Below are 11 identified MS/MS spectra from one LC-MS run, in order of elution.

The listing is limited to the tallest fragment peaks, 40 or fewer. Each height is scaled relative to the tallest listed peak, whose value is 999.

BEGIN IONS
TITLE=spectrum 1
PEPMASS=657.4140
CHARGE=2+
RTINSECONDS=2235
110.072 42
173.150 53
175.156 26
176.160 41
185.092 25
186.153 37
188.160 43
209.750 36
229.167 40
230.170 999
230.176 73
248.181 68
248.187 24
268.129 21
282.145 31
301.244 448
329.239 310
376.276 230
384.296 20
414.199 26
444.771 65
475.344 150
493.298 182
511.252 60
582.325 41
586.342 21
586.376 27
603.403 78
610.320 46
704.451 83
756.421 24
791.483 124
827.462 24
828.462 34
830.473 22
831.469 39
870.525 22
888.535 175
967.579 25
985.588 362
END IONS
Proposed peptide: [TMT6plex]-VPPSTQVK[TMT6plex]
Confidence in the match: 99%
Modifications: a TMT 6/10/11-plex tag on the N-terminus and a TMT 6/10/11-plex tag on K8; Precursor error: +1.1 ppm; Share of listed intensity explained: 83%; Neutral mass: 1312.813 Da; Residues whose order the peaks leave open: none
Explained peaks:
376.276 y1
475.344 y2
603.403 y3
704.451 y4
791.483 y5
888.535 y6
444.771 y6²⁺
985.588 y7
493.298 y7²⁺
329.239 b1
586.376 y3-NH3
870.525 y6-H2O
967.579 y7-H2O
301.244 a1
185.092 internal PS
282.145 internal PPS
414.199 internal PSTQ
511.252 internal PPSTQ
610.320 internal PPSTQV
230.170 whole tag

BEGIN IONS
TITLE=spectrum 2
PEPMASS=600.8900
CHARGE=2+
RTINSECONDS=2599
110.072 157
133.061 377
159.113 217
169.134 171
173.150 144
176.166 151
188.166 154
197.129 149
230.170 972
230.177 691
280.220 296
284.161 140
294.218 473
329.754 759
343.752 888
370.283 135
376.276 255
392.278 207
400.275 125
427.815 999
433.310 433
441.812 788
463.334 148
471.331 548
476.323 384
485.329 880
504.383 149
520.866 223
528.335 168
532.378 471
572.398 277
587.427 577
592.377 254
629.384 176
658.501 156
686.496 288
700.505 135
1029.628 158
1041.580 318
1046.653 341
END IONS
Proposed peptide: [TMT6plex]-GLQTPVK[TMT6plex]
Confidence in the match: 90%
Modifications: a TMT 6/10/11-plex tag on the N-terminus and a TMT 6/10/11-plex tag on K7; Precursor error: +0.9 ppm; Share of listed intensity explained: 16%; Neutral mass: 1199.765 Da; Residues whose order the peaks leave open: G1-L2, P5-V6
Explained peaks:
376.276 y1
572.398 y3
400.275 b2
528.335 b3
629.384 b4
592.377 precursor-NH3²⁺
230.170 whole tag

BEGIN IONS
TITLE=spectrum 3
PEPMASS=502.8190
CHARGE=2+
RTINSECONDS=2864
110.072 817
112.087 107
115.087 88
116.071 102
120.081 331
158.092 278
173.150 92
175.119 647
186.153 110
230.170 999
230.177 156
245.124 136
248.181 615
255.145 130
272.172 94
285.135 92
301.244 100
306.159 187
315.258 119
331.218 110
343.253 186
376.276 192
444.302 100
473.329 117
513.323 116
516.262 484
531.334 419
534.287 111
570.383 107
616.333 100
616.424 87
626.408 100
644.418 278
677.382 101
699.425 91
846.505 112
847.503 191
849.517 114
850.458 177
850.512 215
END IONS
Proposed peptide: [TMT6plex]-TLSLVSR
Confidence in the match: 95%
Modifications: a TMT 6/10/11-plex tag on the N-terminus; Precursor error: +0.6 ppm; Share of listed intensity explained: 39%; Neutral mass: 1003.623 Da; Residues whose order the peaks leave open: V5-S6
Explained peaks:
175.119 y1
331.218 b1
444.302 b2
531.334 b3
644.418 b4
158.092 y1-NH3
245.124 y2-NH3
513.323 b3-H2O
626.408 b4-H2O
616.424 a4
112.087 immonium R-NH3
230.170 whole tag

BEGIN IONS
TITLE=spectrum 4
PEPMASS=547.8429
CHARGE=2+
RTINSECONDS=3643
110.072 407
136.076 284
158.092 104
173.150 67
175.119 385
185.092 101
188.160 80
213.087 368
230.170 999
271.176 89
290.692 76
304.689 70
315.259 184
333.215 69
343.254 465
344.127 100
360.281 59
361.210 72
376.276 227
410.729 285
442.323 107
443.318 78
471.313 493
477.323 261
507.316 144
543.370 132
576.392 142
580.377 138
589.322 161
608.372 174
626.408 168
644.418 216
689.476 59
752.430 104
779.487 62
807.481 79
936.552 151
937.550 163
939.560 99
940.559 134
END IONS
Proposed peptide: [TMT6plex]-IVTTYIR
Confidence in the match: 99%
Modifications: a TMT 6/10/11-plex tag on the N-terminus; Precursor error: +1.3 ppm; Share of listed intensity explained: 45%; Neutral mass: 1093.671 Da; Residues whose order the peaks leave open: none
Explained peaks:
175.119 y1
752.430 y6
343.254 b1
442.323 b2
543.370 b3
644.418 b4
807.481 b5
158.092 y1-NH3
271.176 y2-NH3
626.408 b4-H2O
315.259 a1
779.487 a5
136.076 immonium Y
230.170 whole tag

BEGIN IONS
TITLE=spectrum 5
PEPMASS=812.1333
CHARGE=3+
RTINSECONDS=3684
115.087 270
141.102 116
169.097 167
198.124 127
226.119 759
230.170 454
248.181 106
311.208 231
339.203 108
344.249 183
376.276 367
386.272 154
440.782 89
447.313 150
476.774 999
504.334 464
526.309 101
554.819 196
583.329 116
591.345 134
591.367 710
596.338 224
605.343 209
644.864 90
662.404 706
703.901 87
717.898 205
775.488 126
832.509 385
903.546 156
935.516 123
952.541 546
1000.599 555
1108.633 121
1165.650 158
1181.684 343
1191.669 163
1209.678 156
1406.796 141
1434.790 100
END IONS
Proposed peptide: [TMT6plex]-RPLSGPDVGTPQPAGLASGAK[TMT6plex]
Confidence in the match: 99%
Modifications: a TMT 6/10/11-plex tag on the N-terminus and a TMT 6/10/11-plex tag on K21; Precursor error: +1.4 ppm; Share of listed intensity explained: 87%; Neutral mass: 2433.378 Da; Residues whose order the peaks leave open: P2-D7, P11-Q12
Explained peaks:
376.276 y1
447.313 y2
504.334 y3
591.367 y4
662.404 y5
775.488 y6
832.509 y7
903.546 y8
1000.599 y9
386.272 b1
952.541 b7
476.774 b7²⁺
526.309 b8²⁺
1108.633 b9
554.819 b9²⁺
1209.678 b10
605.343 b10²⁺
1434.790 b12
717.898 b12²⁺
935.516 b7-NH3
1191.669 b10-H2O
596.338 b10-H2O²⁺
644.864 b11-H2O²⁺
1181.684 a10
1406.796 a12
141.102 internal PA-CO
169.097 internal PA
198.124 internal PQ-CO
226.119 internal PQ
339.203 internal PAGL
230.170 whole tag

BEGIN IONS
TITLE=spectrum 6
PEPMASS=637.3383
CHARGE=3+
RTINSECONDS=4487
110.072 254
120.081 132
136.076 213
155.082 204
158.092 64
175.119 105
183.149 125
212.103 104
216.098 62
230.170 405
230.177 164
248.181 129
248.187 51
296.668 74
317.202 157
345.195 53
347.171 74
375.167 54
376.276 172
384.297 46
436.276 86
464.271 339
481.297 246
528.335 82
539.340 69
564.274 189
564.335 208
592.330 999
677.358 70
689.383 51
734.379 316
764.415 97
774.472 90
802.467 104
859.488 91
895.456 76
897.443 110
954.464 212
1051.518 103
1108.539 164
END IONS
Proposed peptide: [TMT6plex]-SFQPLGPGYGISQSSR
Confidence in the match: 99%
Modifications: a TMT 6/10/11-plex tag on the N-terminus; Precursor error: +1.8 ppm; Share of listed intensity explained: 73%; Neutral mass: 1908.993 Da; Residues whose order the peaks leave open: S12-S15
Explained peaks:
175.119 y1
564.274 y5
677.358 y6
734.379 y7
897.443 y8
954.464 y9
1051.518 y10
1108.539 y11
317.202 b1
464.271 b2
592.330 b3
689.383 b4
802.467 b5
859.488 b6
158.092 y1-NH3
436.276 a2
564.335 a3
774.472 a5
155.082 internal GP
212.103 internal GPG
216.098 internal SQ
375.167 internal GPGY
120.081 immonium F
136.076 immonium Y
230.170 whole tag

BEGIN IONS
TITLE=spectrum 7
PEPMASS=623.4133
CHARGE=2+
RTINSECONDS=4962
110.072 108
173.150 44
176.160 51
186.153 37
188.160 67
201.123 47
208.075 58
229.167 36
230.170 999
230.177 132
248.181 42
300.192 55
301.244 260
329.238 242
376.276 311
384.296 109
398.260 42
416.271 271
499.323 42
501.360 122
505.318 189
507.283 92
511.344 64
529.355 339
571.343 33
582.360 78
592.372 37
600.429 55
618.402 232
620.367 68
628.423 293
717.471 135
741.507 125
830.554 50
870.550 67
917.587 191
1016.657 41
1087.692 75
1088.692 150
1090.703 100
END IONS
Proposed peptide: [TMT6plex]-VSLVLEK[TMT6plex]
Confidence in the match: 99%
Modifications: a TMT 6/10/11-plex tag on the N-terminus and a TMT 6/10/11-plex tag on K7; Precursor error: +0.9 ppm; Share of listed intensity explained: 74%; Neutral mass: 1244.812 Da; Residues whose order the peaks leave open: none
Explained peaks:
376.276 y1
505.318 y2
618.402 y3
717.471 y4
830.554 y5
917.587 y6
329.238 b1
416.271 b2
529.355 b3
628.423 b4
741.507 b5
870.550 b6
398.260 b2-H2O
511.344 b3-H2O
301.244 a1
501.360 a3
600.429 a4
201.123 internal SL
300.192 internal SLV
230.170 whole tag

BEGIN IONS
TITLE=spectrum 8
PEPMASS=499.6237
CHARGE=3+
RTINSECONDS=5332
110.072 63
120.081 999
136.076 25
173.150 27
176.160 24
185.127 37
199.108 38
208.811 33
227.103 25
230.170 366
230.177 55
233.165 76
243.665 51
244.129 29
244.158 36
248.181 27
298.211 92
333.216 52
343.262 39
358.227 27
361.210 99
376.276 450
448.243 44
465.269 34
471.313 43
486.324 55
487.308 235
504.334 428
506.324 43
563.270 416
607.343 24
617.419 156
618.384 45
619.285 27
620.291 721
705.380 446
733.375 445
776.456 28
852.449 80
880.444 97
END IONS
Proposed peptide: [TMT6plex]-MSDGLFLQK[TMT6plex]
Confidence in the match: 99%
Modifications: a TMT 6/10/11-plex tag on the N-terminus and a TMT 6/10/11-plex tag on K9; Precursor error: +1.2 ppm; Share of listed intensity explained: 85%; Neutral mass: 1495.849 Da; Residues whose order the peaks leave open: none
Explained peaks:
376.276 y1
504.334 y2
617.419 y3
361.210 b1
448.243 b2
563.270 b3
620.291 b4
733.375 b5
880.444 b6
486.324 y2-H2O
487.308 y2-NH3
244.158 y2-NH3²⁺
333.216 a1
705.380 a5
852.449 a6
120.081 immonium F
230.170 whole tag

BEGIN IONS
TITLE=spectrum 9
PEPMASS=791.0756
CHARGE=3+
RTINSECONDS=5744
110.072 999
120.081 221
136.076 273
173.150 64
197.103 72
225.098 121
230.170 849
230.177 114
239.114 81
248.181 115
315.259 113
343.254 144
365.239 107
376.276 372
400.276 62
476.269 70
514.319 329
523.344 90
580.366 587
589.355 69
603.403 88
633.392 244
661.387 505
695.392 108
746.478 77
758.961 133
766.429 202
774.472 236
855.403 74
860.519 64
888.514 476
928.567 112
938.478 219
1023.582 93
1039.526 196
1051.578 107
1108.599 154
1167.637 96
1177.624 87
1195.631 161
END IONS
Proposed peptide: [TMT6plex]-IGNFLNYGSHTGDADGFK[TMT6plex]
Confidence in the match: 99%
Modifications: a TMT 6/10/11-plex tag on the N-terminus and a TMT 6/10/11-plex tag on K18; Precursor error: +1.7 ppm; Share of listed intensity explained: 89%; Neutral mass: 2370.205 Da; Residues whose order the peaks leave open: G12-D13
Explained peaks:
376.276 y1
523.344 y2
580.366 y3
695.392 y4
766.429 y5
938.478 y7
1039.526 y8
343.254 b1
400.276 b2
514.319 b3
661.387 b4
774.472 b5
888.514 b6
1051.578 b7
1108.599 b8
1195.631 b9
1177.624 b9-H2O
315.259 a1
633.392 a4
746.478 a5
860.519 a6
1023.582 a7
1167.637 a9
197.103 internal SH-CO
225.098 internal SH
239.114 internal HT
110.072 immonium H
120.081 immonium F
136.076 immonium Y
230.170 whole tag

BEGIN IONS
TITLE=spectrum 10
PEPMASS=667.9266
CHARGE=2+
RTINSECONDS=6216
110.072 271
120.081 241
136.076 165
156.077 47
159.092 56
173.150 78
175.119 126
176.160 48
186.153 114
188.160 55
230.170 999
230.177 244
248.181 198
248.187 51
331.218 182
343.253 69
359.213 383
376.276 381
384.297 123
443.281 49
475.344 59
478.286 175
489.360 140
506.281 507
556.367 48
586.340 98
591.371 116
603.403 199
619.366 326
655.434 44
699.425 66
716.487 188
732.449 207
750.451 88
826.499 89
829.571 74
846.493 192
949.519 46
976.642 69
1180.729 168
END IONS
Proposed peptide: [TMT6plex]-EFILNLK[TMT6plex]
Confidence in the match: 99%
Modifications: a TMT 6/10/11-plex tag on the N-terminus and a TMT 6/10/11-plex tag on K7; Precursor error: +0.8 ppm; Share of listed intensity explained: 65%; Neutral mass: 1333.839 Da; Residues whose order the peaks leave open: none
Explained peaks:
376.276 y1
489.360 y2
603.403 y3
716.487 y4
829.571 y5
976.642 y6
359.213 b1
506.281 b2
619.366 b3
732.449 b4
846.493 b5
331.218 a1
478.286 a2
591.371 a3
120.081 immonium F
230.170 whole tag
Another precursor seems to contribute: [TMT6plex]-LQDLYSIVR (2+), giving y1 175.119, b3 586.340, b4 699.425, y6 750.451, b6 949.519

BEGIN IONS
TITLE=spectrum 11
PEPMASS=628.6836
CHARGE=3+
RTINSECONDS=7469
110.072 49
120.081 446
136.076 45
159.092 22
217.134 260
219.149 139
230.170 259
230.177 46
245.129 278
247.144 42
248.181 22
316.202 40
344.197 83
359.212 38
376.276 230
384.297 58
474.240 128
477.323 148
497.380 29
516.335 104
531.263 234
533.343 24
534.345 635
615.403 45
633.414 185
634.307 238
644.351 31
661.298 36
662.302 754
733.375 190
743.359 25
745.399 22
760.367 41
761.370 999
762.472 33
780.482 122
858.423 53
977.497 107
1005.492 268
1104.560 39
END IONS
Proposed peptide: [TMT6plex]-EDGMVPFVFVGTK[TMT6plex]
Confidence in the match: 99%
Modifications: a TMT 6/10/11-plex tag on the N-terminus and a TMT 6/10/11-plex tag on K13; Precursor error: +1.1 ppm; Share of listed intensity explained: 93%; Neutral mass: 1883.029 Da; Residues whose order the peaks leave open: none
Explained peaks:
376.276 y1
477.323 y2
534.345 y3
633.414 y4
780.482 y5
359.212 b1
474.240 b2
531.263 b3
662.302 b4
761.370 b5
858.423 b6
1005.492 b7
1104.560 b8
516.335 y3-H2O
615.403 y4-H2O
762.472 y5-H2O
743.359 b5-H2O
634.307 a4
733.375 a5
977.497 a7
217.134 internal PF-CO
219.149 internal FV-CO
245.129 internal PF
247.144 internal FV
344.197 internal VPF
120.081 immonium F
230.170 whole tag

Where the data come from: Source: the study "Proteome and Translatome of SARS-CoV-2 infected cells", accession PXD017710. organism=Homo sapiens. The digesting enzyme was trypsin. Acquisition details: instrument Q Exactive HF, fragmentation HCD.